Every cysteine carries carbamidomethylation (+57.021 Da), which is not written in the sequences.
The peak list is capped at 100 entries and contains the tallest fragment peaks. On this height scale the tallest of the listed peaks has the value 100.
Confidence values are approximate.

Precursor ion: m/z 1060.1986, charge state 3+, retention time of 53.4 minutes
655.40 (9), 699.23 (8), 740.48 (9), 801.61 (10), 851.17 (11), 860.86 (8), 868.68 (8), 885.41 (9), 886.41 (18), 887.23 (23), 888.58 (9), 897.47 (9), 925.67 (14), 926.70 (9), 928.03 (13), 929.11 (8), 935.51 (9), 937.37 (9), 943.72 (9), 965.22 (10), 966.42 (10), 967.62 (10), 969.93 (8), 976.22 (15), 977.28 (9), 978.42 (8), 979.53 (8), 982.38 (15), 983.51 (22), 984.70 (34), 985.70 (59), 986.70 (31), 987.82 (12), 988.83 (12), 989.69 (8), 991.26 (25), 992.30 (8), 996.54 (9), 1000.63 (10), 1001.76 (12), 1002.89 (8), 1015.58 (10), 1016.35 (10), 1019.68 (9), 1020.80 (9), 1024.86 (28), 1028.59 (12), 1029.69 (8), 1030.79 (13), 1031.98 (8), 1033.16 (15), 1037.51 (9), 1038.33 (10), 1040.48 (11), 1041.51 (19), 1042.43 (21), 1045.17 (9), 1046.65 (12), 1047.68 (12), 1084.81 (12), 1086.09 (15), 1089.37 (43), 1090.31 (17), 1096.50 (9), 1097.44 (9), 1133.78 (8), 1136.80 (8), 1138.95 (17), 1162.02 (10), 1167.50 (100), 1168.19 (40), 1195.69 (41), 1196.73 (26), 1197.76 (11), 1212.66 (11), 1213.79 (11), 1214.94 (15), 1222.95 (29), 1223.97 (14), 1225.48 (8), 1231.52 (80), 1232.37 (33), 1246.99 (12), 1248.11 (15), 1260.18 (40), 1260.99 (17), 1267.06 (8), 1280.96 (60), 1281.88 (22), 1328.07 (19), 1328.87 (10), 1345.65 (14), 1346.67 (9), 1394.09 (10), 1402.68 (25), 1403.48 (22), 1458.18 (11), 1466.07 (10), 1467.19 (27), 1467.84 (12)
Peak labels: {"y(8)": 888.58, "y(18)++": 943.72, "b(20)++ or y(20)++": 1089.37, "y(22)++": 1167.50, "y(23)++": 1231.52, "y(24)++": 1280.96, "y(25)++": 1345.65, "b(26)++": 1402.68, "b(27)++": 1467.19}
Match: MIEN[+0.9840]EVQGVEYIAVNTDAQ[+0.9840]ALNLSKAEVK 0.30 / MIEN[+0.9840]EVQGVEYIAVN[+0.9840]TDAQALNLSKAEVK 0.25 / MIEN[+0.9840]EVQGVEYIAVNTDAQALN[+0.9840]LSKAEVK 0.15 / MIENEVQ[+0.9840]GVEYIAVNTDAQALNLSKAEVK isolated at M+1 0.10
Precursor neutral mass: 3177.574 Da

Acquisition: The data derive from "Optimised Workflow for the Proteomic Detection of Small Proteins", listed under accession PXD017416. The sample analysed here came from Bacillus subtilis subsp. subtilis str. 168. Sample details: strain: 168 trp+; material: cells (intracellular proteins); extract: Arg-C digest; method: LTQ Orbitrap Elite, CID. Dissociation method: CID. Fragment m/z values are accurate only to about 0.5.